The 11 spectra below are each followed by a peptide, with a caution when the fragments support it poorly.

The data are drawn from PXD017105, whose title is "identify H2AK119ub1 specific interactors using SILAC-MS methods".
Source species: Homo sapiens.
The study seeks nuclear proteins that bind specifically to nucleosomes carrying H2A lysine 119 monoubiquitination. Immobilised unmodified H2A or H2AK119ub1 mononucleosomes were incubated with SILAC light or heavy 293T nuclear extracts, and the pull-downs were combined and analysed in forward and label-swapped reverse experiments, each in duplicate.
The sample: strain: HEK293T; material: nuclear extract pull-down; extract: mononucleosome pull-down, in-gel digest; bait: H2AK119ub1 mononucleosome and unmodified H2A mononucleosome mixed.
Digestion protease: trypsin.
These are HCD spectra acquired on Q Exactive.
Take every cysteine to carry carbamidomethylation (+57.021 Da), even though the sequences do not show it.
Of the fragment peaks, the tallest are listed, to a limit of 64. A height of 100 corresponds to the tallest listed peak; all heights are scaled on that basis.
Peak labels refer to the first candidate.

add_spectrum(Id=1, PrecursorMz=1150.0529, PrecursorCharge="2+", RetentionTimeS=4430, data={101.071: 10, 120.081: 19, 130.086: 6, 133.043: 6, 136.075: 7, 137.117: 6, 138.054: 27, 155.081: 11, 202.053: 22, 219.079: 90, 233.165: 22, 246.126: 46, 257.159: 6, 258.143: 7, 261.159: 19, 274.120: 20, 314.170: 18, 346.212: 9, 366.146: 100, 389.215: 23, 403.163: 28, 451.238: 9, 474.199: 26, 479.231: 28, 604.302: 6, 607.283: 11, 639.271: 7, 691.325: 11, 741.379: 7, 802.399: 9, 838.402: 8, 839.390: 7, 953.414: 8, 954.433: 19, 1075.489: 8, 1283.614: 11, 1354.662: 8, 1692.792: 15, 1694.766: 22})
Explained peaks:
389.215	y3
604.302	y5
691.325	y6
838.402	y7
953.414	y8
1692.792	y15
219.079	b2
366.146	b3
479.231	b4
607.283	b5
130.086	y1-NH3
257.159	y2-H2O
258.143	y2-NH3
155.081	b2-CH4SO
451.238	a4
233.165	int FL-CO
261.159	int FL
101.071	imm. Q
120.081	imm. F
Suggested sequence: AM(+15.99)FLQPDLDSLVDFSTNNQK
Estimated probability: 90%
Runners-up: none

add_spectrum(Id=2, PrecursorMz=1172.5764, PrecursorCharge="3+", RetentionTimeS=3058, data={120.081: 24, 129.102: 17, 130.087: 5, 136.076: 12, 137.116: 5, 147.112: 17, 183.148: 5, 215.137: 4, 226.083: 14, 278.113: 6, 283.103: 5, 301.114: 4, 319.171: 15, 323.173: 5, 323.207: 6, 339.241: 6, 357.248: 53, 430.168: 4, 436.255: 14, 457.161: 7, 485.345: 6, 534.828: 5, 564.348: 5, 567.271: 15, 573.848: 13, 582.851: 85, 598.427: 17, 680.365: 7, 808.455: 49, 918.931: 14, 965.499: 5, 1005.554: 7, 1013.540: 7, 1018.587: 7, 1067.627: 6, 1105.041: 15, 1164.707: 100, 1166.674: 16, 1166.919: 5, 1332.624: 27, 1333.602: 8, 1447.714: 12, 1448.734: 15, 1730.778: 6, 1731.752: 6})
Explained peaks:
147.112	y1
357.248	y3
485.345	y4
598.427	y5
1164.707	y10
582.851	y10^2+
301.114	b3
129.102	y1-H2O
130.087	y1-NH3
339.241	y3-H2O
573.848	y10-H2O^2+
226.083	b2-H2O
283.103	b3-H2O
430.168	b4-H2O
323.173	int PPQ
323.207	int PPK
436.255	int PPQI
564.348	int PPQIK
120.081	imm. F
136.076	imm. Y
Suggested sequence: ENGFSSPPQIKDEPEDDGYFVPPKEDIKPLK
Estimated probability: 60%
Runners-up: none

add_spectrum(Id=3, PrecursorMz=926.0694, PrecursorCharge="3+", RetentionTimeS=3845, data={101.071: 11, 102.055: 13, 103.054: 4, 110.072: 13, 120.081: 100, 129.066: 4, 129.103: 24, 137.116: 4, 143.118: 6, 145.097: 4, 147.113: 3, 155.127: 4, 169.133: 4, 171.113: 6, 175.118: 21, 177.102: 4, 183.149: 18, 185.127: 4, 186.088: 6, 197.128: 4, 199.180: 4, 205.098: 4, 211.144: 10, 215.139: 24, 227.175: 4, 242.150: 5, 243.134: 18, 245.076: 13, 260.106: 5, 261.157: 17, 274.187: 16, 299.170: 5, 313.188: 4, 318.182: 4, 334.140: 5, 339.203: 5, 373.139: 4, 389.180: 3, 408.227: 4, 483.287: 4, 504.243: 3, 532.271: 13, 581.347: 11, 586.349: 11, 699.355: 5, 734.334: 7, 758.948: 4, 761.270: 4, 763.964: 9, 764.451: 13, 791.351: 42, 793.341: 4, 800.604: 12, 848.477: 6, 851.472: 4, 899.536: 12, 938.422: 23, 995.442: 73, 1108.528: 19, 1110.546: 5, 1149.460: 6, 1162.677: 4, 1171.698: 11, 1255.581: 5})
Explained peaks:
175.118	y1
274.187	y2
532.271	y4
734.334	y6
791.351	y7
938.422	y8
995.442	y9
1108.528	y10
1255.581	y11
171.113	b2
318.182	b3
504.243	b5
143.118	a2
177.102	int FG-CO
205.098	int FG
245.076	int ED
261.157	int FL
334.140	int FGE
101.071	imm. Q
102.055	imm. E
120.081	imm. F
Suggested sequence: AVFGESGGGGGSGEDEQFLGFGSDEEVR
Estimated probability: 90%
Runners-up: none

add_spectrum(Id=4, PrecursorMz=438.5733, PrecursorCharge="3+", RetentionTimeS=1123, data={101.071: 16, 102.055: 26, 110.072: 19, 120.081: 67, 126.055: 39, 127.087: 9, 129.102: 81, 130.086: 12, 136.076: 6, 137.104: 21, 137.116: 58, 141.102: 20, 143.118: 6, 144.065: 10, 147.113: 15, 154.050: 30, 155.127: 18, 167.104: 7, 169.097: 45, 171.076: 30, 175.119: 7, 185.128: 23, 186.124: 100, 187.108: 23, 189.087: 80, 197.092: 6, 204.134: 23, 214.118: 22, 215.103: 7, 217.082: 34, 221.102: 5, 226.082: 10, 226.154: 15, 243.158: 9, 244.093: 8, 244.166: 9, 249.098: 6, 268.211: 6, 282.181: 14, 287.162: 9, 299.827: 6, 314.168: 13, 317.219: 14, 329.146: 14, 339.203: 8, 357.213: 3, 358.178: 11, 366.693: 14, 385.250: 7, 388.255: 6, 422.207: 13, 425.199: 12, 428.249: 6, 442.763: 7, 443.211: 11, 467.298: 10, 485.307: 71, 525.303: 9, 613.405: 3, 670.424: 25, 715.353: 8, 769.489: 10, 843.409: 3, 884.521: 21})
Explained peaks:
147.113	y1
204.134	y2
317.219	y3
388.255	y4
485.307	y5
243.158	y5^2+
613.405	y6
670.424	y7
769.489	y8
385.250	y8^2+
884.521	y9
442.763	y9^2+
217.082	b2
129.102	y1-H2O
130.086	y1-NH3
186.124	y2-H2O
187.108	y2-NH3
189.087	a2
282.181	int PAL
329.146	int NVD
339.203	int PALG
102.055	imm. E
Suggested sequence: SENVDVGKPALGK
Estimated probability: 99%
Runners-up: none

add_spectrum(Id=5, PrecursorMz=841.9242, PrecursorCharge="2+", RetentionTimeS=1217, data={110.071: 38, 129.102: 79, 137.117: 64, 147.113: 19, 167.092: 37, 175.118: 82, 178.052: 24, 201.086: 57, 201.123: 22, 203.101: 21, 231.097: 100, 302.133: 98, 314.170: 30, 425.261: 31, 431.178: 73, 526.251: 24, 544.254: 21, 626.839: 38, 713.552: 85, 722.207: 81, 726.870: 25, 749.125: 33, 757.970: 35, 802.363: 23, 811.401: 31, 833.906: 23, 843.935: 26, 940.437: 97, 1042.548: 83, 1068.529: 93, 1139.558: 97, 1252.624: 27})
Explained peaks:
175.118	y1
425.261	y3
811.401	y6
940.437	y7
1068.529	y8
1139.558	y9
626.839	y10^2+
726.870	y12^2+
231.097	b2
302.133	b3
431.178	b4
544.254	b5
526.251	b5-H2O
203.101	a2
201.086	int EA
314.170	int AEL
110.071	imm. H
Suggested sequence: TEAELAKEEQEHLR
Estimated probability: 99%
Runners-up: none

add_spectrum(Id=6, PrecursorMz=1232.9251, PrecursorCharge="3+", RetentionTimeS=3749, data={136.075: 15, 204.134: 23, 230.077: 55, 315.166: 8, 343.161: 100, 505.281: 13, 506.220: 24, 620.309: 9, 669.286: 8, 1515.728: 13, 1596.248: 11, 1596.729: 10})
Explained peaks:
204.134	y2
505.281	y5
620.309	y6
1596.248	y29^2+
230.077	b2
343.161	b3
506.220	b4
669.286	b5
1596.729	b28^2+
315.166	a3
136.075	imm. Y
Suggested sequence: NDLYYNTITNFSEKDRPENVHGGILADDMGLGK
Estimated probability: 60%
Runners-up: none

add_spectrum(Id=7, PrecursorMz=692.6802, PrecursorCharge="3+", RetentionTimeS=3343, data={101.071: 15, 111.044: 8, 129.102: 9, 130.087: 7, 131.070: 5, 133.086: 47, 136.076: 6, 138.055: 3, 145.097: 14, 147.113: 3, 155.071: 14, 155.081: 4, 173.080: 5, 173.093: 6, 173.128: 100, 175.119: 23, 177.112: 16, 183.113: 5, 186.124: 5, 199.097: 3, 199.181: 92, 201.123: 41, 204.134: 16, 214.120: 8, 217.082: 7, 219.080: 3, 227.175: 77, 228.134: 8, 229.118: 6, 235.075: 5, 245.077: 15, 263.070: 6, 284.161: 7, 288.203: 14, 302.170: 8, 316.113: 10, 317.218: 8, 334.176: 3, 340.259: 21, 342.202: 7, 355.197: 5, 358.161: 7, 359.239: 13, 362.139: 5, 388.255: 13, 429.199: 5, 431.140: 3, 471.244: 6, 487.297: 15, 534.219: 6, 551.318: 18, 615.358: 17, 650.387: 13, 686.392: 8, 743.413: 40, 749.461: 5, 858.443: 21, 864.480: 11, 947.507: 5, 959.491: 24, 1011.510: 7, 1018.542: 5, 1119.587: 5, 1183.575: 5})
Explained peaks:
175.119	y1
288.203	y2
359.239	y3
487.297	y4
615.358	y5
686.392	y6
743.413	y7
858.443	y8
959.491	y9
227.175	b2
340.259	b3
471.244	y9-H2O^2+
199.181	a2
201.123	int LD-CO
217.082	int TD
229.118	int LD
235.075	int SM(+15.99)
245.077	int DE
316.113	int DEA
342.202	int ILD
358.161	int LDE
429.199	int LDEA
431.140	int DEAD
101.071	imm. Q
Suggested sequence: IIILDEADSM(+15.99)TDGAQQALR
Estimated probability: 99%
Runners-up: none

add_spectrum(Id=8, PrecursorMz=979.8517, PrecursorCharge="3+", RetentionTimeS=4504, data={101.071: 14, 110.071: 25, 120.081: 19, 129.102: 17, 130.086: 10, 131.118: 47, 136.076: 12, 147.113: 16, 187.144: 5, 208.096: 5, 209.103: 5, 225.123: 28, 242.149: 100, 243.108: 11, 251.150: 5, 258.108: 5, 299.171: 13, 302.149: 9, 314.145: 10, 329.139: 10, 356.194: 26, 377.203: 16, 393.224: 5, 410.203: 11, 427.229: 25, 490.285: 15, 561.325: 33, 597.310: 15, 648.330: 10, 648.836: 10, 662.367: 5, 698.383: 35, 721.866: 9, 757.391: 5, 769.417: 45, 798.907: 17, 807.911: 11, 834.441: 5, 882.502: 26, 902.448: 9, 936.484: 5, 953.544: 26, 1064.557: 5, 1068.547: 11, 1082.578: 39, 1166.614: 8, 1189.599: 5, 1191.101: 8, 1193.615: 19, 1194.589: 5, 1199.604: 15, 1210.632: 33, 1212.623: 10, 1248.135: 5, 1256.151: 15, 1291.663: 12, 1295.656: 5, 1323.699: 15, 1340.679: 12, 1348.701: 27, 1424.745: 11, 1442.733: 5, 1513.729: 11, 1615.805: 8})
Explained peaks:
147.113	y1
377.203	y3
490.285	y4
561.325	y5
698.383	y6
769.417	y7
882.502	y8
953.544	y9
1082.578	y10
1210.632	y11
662.367	y12^2+
1199.604	y21^2+
1256.151	y22^2+
1291.663	y23^2+
1348.701	y24^2+
242.149	b2
356.194	b3
427.229	b4
1166.614	b10
1295.656	b11
648.330	b11^2+
1442.733	b12
721.866	b12^2+
757.391	b13^2+
807.911	b14^2+
129.102	y1-H2O
130.086	y1-NH3
1064.557	y10-H2O
1193.615	y11-NH3
597.310	y11-NH3^2+
1191.101	y21-NH3^2+
225.123	b2-NH3
410.203	b4-NH3
1424.745	b12-H2O
798.907	b14-H2O^2+
209.103	int AH
243.108	int QN
258.108	int EQ
299.171	int NAL
314.145	int QNA
393.224	int ALAH
101.071	imm. Q
110.071	imm. H
120.081	imm. F
648.836	b11^2+ 13C
Suggested sequence: LQNALNEQRVEFATLQEALAHALTEK
Estimated probability: 99%
Runners-up: none

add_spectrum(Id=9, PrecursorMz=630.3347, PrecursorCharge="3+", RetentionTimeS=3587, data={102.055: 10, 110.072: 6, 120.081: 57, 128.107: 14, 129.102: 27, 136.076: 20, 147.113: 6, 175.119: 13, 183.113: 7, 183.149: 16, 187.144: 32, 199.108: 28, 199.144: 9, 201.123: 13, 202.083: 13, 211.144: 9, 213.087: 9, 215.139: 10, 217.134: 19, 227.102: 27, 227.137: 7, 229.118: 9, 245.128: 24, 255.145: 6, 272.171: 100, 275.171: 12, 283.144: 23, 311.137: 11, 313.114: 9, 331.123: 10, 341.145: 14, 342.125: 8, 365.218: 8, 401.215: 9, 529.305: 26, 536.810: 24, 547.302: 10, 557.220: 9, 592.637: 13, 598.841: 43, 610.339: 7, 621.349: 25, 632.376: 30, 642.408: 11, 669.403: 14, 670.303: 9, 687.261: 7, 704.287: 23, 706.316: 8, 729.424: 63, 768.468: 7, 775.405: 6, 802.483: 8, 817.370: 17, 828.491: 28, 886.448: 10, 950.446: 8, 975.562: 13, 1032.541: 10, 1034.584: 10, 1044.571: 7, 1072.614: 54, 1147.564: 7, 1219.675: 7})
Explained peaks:
175.119	y1
272.171	y2
401.215	y3
529.305	y4
729.424	y6
365.218	y6^2+
828.491	y7
975.562	y8
1072.614	y9
536.810	y9^2+
1219.675	y10
610.339	y10^2+
775.405	y13^2+
592.637	y15^3+
211.144	b2
670.303	b6
817.370	b7
255.145	y2-NH3
183.149	a2
183.113	int SL-H2O
199.108	int PE-CO
201.123	int SL
202.083	int NS
217.134	int FP-CO
227.102	int PE
245.128	int FP
313.114	int ENS-H2O
331.123	int ENS
341.145	int PEN
557.220	int PENSE
704.287	int PENSEF
102.055	imm. E
120.081	imm. F
Suggested sequence: IPENSEFPFVSLKEPR
Estimated probability: 99%
Runners-up: none

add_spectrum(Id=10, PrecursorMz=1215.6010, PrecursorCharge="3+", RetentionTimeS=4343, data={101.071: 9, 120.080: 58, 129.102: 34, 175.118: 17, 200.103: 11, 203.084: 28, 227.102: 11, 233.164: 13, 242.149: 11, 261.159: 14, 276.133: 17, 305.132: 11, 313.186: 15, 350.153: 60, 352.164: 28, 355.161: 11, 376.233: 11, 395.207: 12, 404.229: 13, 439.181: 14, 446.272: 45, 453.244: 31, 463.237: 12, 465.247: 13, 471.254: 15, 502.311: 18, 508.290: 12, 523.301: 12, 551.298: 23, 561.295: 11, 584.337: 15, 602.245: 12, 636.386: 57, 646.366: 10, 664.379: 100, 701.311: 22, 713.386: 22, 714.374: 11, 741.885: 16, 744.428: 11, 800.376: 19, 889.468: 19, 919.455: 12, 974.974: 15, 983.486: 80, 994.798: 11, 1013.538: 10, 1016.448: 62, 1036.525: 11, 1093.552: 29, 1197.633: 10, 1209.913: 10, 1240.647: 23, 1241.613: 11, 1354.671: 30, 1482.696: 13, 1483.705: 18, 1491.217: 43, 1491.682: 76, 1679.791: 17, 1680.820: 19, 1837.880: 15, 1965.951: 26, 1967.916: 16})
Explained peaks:
175.118	y1
446.272	y4
561.295	y5
889.468	y8
1036.525	y9
1093.552	y10
1240.647	y11
1354.671	y12
741.885	y13^2+
1965.951	y17
983.486	y17^2+
1491.217	y26^2+
404.229	b4
551.298	b5
664.379	b6
974.974	y17-NH3^2+
1482.696	y26-NH3^2+
120.080	b3-H2O^2+
646.366	b6-H2O
376.233	a4
523.301	a5
636.386	a6
1209.913	prec-NH3^3+
227.102	int PE
233.164	int FL-CO
242.149	int LQ
261.159	int FL
276.133	int AGF
352.164	int GFF
355.161	int PEQ
439.181	int PPDE
465.247	int GFFL
602.245	int PPDEY
701.311	int PPDEYV
101.071	imm. Q
Suggested sequence: KAGFFLPPDEYVVTDPEQEKNFGFSLQDALSR
Estimated probability: 90%
Runners-up: none

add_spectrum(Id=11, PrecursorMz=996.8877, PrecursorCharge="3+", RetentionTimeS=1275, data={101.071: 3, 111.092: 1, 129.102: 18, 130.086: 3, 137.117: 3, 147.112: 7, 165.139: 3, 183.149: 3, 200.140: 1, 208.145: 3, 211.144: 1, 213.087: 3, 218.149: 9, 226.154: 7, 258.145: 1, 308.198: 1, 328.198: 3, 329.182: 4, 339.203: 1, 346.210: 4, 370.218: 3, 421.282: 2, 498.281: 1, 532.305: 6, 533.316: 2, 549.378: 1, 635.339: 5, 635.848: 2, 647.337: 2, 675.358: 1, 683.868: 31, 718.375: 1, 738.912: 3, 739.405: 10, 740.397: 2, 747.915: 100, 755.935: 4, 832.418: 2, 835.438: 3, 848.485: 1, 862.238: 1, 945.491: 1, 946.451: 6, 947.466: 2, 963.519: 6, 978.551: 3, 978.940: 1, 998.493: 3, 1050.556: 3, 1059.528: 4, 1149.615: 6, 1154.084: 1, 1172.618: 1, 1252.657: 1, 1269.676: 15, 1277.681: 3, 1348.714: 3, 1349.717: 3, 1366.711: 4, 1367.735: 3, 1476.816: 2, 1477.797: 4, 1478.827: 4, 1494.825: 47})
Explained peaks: none made
Suggested sequence: unassigned